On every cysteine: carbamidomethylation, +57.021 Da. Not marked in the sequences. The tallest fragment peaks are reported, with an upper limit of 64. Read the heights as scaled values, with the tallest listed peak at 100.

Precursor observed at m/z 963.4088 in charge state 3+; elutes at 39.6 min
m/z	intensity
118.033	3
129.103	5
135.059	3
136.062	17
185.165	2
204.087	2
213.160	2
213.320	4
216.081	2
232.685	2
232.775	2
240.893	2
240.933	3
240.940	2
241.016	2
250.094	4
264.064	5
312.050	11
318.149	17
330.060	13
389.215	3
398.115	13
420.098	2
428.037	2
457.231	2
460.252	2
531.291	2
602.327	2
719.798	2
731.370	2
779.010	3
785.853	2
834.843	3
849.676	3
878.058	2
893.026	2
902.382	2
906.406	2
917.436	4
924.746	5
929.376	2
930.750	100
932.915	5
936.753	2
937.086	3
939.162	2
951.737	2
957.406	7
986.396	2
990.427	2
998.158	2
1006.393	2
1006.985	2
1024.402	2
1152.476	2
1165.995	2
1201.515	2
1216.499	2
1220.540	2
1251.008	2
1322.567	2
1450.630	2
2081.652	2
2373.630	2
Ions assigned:
930.750: p-98^3
957.406: p-18^3
129.103: y1-18
932.915: y19^2
917.436: y11
389.215: y5
834.843: b13^2
849.676: y24^3
213.160: b2
986.396: b16^2
1450.630: y16
785.853: b13-98^2
731.370: y9
531.291: y7
602.327: y8
1220.540: y14
719.798: b11^2
990.427: y20^2
1024.402: b8
1322.567: b26-98^2
1165.995: b21-98^2
185.165: a2
1216.499: y23^2
1201.515: b22-98^2
457.231: b4
460.252: y6
1006.393: b8-18
Possible sequences:
1) LVEDERS[Phospho]DREETESSEGEEAAAGGGAK, 99%
Elemental formula: C110H179N34O55P | Theoretical neutral mass: 2887.1993 Da | Mass error: +1.8 ppm | Matched intensity: 54% | Bonds covered: 13 of 26 | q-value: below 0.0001 | Source protein: Ceramide synthase 2 (CERS2, Q96G23) | Location: 335-361

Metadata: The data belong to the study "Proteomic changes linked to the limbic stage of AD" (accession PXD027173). Taxonomy: Homo sapiens. Experimental condition: material: brain tissue, entorhinal cortex; clinical group: Alzheimer's disease (Braak stage III-IV); extract: Fe(III)-IMAC phosphopeptide enrichment. The digest was prepared with trypsin. Instrument and fragmentation method: Q Exactive HF, HCD.